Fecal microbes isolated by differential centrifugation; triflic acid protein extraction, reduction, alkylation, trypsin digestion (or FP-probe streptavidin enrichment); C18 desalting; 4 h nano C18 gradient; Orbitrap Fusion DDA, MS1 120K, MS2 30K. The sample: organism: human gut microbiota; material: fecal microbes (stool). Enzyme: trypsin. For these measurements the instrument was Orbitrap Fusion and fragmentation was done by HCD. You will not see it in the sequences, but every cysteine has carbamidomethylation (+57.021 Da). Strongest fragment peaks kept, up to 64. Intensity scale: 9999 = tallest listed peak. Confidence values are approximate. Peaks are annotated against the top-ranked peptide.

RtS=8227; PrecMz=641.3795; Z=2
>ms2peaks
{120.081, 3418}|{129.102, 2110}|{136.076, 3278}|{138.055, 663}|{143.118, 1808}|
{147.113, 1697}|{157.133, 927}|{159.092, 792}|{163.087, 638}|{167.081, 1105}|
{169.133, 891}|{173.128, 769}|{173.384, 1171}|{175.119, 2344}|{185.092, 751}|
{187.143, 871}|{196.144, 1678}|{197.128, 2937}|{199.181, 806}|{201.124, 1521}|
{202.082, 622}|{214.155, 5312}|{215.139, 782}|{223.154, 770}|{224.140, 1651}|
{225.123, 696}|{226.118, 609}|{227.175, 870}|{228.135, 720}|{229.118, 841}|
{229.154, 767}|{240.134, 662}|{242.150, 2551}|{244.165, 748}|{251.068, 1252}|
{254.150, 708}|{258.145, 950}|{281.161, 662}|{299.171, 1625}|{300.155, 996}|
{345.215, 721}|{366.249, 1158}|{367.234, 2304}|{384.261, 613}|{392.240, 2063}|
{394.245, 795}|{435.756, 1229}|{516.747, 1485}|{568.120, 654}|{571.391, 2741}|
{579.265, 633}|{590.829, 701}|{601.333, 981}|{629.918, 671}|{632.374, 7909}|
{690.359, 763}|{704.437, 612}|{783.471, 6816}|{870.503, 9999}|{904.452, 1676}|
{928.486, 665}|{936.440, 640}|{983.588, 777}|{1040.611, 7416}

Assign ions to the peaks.
175.119: y1+ +R, 571.391: y5+, 783.471: y7+ +PD, 392.240: y7++, 870.503: y8+ +S, 435.756: y8++, 983.588: y9+ +I, 1040.611: y10+ +G, 242.150: b2+ +QL, 299.171: b3+ +G, 224.140: b2-H2O+, 225.123: b2-NH3+, 281.161: b3-H2O+, 394.245: b4-H2O+, 214.155: a2+, 632.374: parent-H2O++, 167.081: internal SP-H2O, 173.128: internal IS-CO, 185.092: internal SP, 201.124: internal IS, 240.134: internal GIS-H2O, 258.145: internal GIS, 300.155: internal DAL

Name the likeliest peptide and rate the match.
QLGISPDALVLR [0.99]